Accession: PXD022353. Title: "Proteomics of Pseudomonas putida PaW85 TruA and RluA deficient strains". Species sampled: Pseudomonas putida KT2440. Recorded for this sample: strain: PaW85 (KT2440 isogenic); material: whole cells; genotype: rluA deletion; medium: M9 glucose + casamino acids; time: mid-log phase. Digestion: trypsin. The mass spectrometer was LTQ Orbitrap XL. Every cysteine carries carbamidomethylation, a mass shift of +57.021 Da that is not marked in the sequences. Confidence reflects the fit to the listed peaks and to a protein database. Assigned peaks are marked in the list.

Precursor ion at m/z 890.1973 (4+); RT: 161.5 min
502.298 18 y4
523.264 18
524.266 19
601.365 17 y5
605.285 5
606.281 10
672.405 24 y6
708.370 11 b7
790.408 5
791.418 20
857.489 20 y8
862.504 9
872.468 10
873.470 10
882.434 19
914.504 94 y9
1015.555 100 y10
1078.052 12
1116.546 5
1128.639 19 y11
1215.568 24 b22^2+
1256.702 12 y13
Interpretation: LVTEGAHPSFRPDKDFVNCMGALTGGQAVQQVK 90%
Chemical formula: C154H245N45O48S2 | Theoretical neutral mass: 3556.7555 Da | Error: +1.3 ppm | Intensity explained: 71% | Bond coverage: 9 of 32 | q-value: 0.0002 | Organism: Pseudomonas putida